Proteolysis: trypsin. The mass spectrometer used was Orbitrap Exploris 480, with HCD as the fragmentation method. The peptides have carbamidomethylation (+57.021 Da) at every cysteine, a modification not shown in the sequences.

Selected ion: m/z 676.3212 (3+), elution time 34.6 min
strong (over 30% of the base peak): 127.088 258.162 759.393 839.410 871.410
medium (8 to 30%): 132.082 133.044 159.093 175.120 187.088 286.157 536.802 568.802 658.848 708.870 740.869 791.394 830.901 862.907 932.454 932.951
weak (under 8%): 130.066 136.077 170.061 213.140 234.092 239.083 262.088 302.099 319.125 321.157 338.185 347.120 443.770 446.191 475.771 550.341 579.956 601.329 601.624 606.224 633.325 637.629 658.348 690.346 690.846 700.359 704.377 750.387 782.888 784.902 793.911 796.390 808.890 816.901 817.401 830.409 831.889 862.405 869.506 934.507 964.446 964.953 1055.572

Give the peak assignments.
175.12 y1, 338.19 y2, 550.34 y4, 475.77 y7(2+), 568.80 y9(2+), 633.33 y10(2+), 690.35 y11(2+), 740.87 y12(2+), 791.39 y13(2+), 871.41 y14(2+), 964.45 y15(2+), 286.16 b2, 446.19 b3, 321.16 y2-17, 443.77 y7-64(2+), 536.80 y9-64(2+), 601.33 y10-64(2+), 658.35 y11-64(2+), 708.87 y12-64(2+), 759.39 y13-64(2+), 782.89 y13-17(2+), 839.41 y14-64(2+), 862.41 y14-18(2+), 932.45 y15-64(2+), 258.16 a2, 133.04 imm C(cam), 136.08 imm Y, 159.09 imm W, 658.85 y11-64(2+) 13C, 690.85 y11(2+) 13C, 862.91 y14-18(2+) 13C, 932.95 y15-64(2+) 13C, 964.95 y15(2+) 13C

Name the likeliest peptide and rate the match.
1) VWCTTNEGEPM[Oxidation]RIVYR - almost certain

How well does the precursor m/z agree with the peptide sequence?
Computed m/z 676.3206, giving +0.8 ppm error.